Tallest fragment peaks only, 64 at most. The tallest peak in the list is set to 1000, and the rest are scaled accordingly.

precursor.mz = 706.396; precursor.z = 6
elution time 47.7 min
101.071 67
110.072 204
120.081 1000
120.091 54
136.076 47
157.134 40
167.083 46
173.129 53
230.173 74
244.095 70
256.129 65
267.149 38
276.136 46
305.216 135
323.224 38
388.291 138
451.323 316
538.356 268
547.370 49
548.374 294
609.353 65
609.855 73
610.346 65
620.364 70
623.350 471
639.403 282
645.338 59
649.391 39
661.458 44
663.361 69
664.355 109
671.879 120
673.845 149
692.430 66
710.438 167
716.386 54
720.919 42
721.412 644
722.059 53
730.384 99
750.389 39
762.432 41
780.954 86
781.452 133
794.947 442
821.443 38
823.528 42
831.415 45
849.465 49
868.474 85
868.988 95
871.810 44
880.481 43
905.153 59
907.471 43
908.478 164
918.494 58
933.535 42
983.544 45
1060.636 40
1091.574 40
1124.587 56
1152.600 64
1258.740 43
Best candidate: [TMTpro]-VSEGPRPFAPVFFQSDDK[TMTpro]VSLQDPSALATSK[TMTpro]
Reliability: 0.90
Runners-up: none
Chemical formula: C173[13C]21H305N41[15N]6O57; Calculated monoisotopic mass: 4232.2939 Da; Explained intensity: 60%; Taxon: Mus musculus; Order not shown by the fragments: V1-E3, G4-A9, Q14-K18, V19-A26
Annotated peaks: y1 (451.32) | y2 (538.36) | y3 (639.40) | y4 (710.44) | y5 (823.53) | b3 (620.36) | b9++ (623.35) | b10++ (671.88) | b11++ (721.41) | b12++ (794.95) | b13++ (868.47) | b18+++ (871.81) | y4-H2O (692.43) | y8-H2O (1060.64) | b10-NH3++ (663.36) | int. QD (244.10) | int. PSA (256.13) | int. FQ (276.14) | int. DDK[TMTpro]V (762.43) | imm. Q (101.07) | imm. F (120.08) | tag ion (305.22)

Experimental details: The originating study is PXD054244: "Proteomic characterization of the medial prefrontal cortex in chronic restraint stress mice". Sample species: Mus musculus. Sample details: material: medial prefrontal cortex. Digestion enzyme: trypsin. The spectra were recorded on Orbitrap Fusion Lumos.